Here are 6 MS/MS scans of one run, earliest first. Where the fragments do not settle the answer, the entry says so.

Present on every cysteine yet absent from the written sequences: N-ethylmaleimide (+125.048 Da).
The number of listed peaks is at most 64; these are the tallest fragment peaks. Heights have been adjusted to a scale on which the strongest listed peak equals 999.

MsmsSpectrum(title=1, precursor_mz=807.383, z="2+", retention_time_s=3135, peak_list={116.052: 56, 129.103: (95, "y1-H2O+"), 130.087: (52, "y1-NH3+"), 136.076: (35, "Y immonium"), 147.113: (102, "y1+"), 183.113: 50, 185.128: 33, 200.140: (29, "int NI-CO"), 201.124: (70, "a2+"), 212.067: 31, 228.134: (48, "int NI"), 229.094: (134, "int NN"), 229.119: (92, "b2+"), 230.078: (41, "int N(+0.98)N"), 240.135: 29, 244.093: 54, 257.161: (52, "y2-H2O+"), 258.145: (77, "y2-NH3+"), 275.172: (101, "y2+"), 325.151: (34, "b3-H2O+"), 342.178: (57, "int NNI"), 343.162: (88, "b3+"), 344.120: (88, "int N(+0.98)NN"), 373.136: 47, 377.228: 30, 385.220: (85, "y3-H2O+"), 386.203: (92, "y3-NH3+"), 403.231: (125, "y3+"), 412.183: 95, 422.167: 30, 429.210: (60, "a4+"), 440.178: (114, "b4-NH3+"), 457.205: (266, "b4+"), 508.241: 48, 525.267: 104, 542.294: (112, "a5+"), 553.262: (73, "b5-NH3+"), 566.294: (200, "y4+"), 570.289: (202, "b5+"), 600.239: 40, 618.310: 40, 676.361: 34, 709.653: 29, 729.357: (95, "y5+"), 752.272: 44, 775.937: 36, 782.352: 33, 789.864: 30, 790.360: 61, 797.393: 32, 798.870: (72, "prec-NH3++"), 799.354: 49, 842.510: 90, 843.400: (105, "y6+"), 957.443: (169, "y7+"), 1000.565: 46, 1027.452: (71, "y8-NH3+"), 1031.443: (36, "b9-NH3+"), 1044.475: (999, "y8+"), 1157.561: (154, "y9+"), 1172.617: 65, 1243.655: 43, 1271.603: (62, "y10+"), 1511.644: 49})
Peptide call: LN(+0.98)NNISNNYYQQK
Estimated confidence: 80%
Close rivals: LNN(+0.98)NISNNYYQQK (confidence 15%)
The peaks do not settle the modification site.

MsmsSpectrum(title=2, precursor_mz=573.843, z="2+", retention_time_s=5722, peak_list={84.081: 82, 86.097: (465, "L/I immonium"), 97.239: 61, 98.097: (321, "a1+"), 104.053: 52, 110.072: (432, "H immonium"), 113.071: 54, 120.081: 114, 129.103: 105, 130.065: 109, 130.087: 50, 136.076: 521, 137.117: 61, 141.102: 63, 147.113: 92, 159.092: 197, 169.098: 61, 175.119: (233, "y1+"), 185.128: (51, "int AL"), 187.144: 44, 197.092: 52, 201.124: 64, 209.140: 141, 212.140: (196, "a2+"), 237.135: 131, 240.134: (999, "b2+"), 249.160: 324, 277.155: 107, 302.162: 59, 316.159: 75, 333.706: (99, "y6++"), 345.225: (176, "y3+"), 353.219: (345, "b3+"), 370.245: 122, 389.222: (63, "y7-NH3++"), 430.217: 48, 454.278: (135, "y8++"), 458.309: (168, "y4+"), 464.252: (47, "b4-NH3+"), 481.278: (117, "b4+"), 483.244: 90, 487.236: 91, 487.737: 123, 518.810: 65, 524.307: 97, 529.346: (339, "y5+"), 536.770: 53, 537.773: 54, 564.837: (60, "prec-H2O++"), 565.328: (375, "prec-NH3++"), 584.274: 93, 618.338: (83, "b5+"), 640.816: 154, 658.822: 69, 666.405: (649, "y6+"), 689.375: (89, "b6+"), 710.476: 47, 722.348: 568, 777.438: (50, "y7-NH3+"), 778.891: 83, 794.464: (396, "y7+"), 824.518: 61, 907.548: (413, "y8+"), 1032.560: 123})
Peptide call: (+26.02)-VNLQHALGLR
Estimated confidence: 55%
Close rivals: nothing close

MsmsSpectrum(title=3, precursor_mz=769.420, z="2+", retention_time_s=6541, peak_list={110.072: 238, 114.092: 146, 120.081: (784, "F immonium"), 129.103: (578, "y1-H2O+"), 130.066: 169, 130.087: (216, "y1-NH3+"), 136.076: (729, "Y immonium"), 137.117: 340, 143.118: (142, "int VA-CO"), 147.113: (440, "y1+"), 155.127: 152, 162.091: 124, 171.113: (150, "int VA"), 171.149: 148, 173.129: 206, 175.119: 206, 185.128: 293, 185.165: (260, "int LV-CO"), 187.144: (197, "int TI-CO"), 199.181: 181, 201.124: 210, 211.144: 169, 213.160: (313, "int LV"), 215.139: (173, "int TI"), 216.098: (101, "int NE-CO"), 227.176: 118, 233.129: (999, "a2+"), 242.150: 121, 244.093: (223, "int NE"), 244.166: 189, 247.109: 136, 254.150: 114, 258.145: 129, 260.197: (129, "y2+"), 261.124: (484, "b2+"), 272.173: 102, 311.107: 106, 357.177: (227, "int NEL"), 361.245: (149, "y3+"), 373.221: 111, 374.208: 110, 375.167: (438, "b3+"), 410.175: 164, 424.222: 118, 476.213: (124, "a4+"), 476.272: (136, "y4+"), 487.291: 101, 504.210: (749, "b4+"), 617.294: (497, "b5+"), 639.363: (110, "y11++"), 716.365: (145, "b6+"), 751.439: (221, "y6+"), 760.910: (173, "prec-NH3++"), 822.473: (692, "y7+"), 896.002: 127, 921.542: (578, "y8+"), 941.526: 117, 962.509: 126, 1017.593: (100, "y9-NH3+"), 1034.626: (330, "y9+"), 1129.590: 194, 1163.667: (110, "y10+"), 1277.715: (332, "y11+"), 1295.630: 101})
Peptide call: (+26.02)-AYNELVAFKDTIK
Estimated confidence: 90%
Close rivals: nothing close
Modifications: an acetaldehyde adduct on the N-terminus; Monoisotopic mass: 1536.8188 Da; Explained intensity: 69%

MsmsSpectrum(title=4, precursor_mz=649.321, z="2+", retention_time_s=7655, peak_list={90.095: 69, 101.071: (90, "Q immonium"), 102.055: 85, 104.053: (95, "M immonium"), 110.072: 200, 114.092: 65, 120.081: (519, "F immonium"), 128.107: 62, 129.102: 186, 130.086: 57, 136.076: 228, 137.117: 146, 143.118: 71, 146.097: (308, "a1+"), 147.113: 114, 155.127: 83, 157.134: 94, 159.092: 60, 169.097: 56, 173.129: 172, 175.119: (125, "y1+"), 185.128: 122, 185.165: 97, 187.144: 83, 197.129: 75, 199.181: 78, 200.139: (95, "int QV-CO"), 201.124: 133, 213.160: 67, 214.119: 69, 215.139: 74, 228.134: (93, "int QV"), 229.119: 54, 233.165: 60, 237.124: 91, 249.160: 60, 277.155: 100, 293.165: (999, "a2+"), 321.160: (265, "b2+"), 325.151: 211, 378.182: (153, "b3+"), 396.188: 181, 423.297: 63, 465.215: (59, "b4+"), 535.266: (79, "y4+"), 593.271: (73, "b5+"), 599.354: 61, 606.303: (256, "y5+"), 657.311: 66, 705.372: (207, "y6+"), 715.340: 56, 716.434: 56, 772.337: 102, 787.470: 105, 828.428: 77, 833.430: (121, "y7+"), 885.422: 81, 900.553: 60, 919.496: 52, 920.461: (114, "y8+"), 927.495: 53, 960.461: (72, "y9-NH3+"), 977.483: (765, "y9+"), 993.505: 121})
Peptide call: (+26.02)-FFGSQVATQMR
Estimated confidence: 80%
Close rivals: nothing close

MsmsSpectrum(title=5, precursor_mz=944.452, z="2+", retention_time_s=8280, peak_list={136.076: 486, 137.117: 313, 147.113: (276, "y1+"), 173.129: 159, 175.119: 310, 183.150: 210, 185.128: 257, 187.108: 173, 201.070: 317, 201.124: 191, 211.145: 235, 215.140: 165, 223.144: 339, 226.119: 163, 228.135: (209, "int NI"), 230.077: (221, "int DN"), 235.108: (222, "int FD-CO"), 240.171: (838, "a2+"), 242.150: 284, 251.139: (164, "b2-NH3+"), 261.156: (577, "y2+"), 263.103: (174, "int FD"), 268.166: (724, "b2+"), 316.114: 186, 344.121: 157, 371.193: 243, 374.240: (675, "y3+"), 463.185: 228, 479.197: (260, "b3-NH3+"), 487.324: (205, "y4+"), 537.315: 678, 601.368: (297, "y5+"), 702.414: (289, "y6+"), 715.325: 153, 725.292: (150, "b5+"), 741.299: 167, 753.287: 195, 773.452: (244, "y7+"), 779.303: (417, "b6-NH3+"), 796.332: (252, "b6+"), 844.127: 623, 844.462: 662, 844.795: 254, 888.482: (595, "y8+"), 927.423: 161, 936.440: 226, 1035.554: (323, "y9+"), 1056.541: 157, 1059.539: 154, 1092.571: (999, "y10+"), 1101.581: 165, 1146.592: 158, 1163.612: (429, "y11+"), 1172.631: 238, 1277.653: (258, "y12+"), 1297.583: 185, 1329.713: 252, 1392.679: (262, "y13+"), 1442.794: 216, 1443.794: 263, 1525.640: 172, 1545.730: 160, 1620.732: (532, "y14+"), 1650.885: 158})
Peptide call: (+26.02)-QLCDNAGFDATNILNK
Estimated confidence: 45%
Close rivals: nothing close

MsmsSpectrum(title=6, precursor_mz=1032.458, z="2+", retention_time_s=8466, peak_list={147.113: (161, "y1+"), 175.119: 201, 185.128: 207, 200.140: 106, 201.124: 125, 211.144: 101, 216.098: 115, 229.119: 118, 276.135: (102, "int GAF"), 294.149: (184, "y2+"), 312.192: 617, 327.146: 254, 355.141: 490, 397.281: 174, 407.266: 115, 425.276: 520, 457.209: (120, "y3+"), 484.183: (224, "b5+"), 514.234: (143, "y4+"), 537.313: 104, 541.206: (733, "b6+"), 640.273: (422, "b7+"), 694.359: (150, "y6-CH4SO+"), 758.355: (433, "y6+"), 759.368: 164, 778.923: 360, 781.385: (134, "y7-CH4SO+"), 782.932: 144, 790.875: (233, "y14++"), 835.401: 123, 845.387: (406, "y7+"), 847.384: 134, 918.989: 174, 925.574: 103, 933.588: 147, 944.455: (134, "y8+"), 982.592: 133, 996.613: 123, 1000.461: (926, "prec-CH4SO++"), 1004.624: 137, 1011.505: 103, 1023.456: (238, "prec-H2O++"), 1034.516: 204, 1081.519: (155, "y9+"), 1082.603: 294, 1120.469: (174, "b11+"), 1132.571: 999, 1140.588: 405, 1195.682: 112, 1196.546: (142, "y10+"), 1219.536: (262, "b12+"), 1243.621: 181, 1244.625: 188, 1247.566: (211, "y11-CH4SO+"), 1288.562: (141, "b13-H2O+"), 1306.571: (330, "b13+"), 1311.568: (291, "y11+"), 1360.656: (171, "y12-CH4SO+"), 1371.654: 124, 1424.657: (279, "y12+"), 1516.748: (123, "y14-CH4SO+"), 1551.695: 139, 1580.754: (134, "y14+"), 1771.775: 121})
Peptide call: GGAFEGVIDDHVSPFGYM(+15.99)K plus a sodium ion in place of a proton (+21.982 Da), site not determined
Estimated confidence: 90%
Close rivals: nothing close

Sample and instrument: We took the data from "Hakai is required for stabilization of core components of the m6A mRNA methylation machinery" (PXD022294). The specimen is from Drosophila melanogaster. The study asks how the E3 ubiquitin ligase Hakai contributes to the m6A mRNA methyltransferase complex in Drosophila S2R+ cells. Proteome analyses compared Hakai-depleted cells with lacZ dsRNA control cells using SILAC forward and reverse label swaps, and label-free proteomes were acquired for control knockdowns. The enzyme used for digestion was trypsin. Which instrument and fragmentation? Q Exactive Plus and HCD.